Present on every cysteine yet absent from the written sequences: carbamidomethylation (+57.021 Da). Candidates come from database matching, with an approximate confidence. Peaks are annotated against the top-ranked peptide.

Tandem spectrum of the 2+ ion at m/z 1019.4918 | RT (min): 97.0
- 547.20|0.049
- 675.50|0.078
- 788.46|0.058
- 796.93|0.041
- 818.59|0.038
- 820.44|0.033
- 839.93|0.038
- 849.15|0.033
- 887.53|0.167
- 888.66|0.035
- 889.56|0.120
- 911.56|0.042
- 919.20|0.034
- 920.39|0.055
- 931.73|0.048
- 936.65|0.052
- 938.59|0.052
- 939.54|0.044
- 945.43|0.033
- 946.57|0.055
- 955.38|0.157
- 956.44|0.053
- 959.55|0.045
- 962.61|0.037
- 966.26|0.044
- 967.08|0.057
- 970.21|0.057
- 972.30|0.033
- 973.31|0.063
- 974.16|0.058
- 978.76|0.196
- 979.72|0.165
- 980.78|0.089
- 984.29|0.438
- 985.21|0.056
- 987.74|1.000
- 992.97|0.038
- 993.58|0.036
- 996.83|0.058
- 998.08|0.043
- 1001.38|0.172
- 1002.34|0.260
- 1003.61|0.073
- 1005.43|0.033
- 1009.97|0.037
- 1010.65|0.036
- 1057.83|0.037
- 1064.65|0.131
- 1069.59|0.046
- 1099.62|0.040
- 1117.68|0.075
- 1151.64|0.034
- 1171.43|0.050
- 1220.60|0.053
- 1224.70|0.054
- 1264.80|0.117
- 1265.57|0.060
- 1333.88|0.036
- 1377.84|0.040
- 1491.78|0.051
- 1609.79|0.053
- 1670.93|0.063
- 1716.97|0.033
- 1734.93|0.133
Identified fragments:
675.50: y5
788.46: y6 +L
887.53: y7 +V
1002.34: y8 +D
1117.68: y9 +D
1264.80: y10 +F
1377.84: y11 +L
889.56: y15++
1151.64: b10
1734.93: b15
1099.62: y9-H2O
1716.97: b15-H2O
1010.65: p-H2O++
888.66: y7 13C
First choice: M[+15.9949]IGQTNLFDDVLKQDER
Match confidence: very likely, 90%
Other contenders: -
Modified residues: oxidation on M1
Formula: C86H140N24O31S
Matched intensity: 22%
Backbone bonds with an ion: 9 of 16
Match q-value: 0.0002
Observed mass: 2036.969 Da

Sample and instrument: The sample is from Staphylococcus aureus subsp. aureus str. Newman. Recorded for this sample: strain: Newman; material: cells; medium: chemically defined medium without methionine; treatment: methionine addition after methionine deprivation; dose: 10 mM methionine; time: 60 min after methionine addition; method: Orbitrap Elite, label-free. Enzymatic digestion was performed using trypsin. The fragmentation method was CID. MS2 resolution: low (0.5 m/z tolerance).